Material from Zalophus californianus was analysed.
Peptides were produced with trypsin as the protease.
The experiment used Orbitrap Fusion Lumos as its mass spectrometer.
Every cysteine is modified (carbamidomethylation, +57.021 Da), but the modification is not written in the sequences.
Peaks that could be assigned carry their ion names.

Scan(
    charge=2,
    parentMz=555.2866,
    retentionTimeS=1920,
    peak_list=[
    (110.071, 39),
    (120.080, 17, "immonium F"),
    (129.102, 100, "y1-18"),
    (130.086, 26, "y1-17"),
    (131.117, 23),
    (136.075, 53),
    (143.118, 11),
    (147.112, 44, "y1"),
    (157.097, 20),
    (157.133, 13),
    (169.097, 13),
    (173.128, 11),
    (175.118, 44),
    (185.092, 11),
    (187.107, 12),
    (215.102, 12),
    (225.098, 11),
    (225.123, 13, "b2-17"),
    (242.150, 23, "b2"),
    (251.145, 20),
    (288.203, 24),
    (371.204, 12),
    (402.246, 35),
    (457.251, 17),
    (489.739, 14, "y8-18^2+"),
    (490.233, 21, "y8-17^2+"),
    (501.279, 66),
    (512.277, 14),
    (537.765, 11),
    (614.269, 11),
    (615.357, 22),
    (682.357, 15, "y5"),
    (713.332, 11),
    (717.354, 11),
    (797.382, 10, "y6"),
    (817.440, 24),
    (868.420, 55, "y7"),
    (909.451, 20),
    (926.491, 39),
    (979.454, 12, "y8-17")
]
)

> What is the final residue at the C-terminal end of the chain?
K (lysine).

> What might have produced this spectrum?
LQADKEFMK
Confidence in the match: confident, 99%

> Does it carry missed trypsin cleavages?
1 left uncut: after K5.

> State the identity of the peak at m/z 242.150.
Peak at m/z 242.150, assigned b2: the first 2 residues (LQ), charge 1+.